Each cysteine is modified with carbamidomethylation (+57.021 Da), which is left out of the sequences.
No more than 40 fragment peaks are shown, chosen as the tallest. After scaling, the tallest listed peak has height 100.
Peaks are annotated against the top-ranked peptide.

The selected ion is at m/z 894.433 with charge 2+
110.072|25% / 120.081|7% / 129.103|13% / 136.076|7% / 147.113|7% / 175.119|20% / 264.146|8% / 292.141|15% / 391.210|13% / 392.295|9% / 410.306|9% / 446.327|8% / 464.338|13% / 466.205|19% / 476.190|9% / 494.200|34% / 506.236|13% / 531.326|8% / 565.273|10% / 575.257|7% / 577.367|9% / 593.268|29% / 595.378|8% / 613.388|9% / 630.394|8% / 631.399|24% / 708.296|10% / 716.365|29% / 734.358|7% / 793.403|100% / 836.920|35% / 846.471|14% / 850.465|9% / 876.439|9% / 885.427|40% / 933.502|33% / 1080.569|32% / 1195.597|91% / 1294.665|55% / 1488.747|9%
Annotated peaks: y1 at 175.119, y5 at 531.326, y6 at 630.394, y8 at 846.471, y9 at 933.502, y10 at 1080.569, y11 at 1195.597, y12 at 1294.665, y13 2+ at 716.365, y14 at 1488.747, y15 2+ at 793.403, y16 2+ at 836.920, b5 at 494.200, b6 at 593.268, b7 at 708.296, b5-H2O at 476.190, b6-H2O at 575.257, a5 at 466.205, a6 at 565.273, prec-H2O 2+ at 885.427, internal PGH at 292.141, internal PGHV at 391.210, internal PGHVD at 506.236, imm H at 110.072, imm F at 120.081
Likeliest peptide: DSPGHVDFSSEVTAALR (firm)
Calculated monoisotopic mass: 1786.8486 Da; Intensity explained: 82%; Taxon: Homo sapiens; Precursor neutral mass: 1786.851 Da; Residues whose order the peaks leave open: S10-E11, T13-L16

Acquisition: Sample organism: Homo sapiens. Recorded for this sample: material: bladder tissue; method: LC-MS/MS, Q Exactive HF. The experiment used HCD for fragmentation.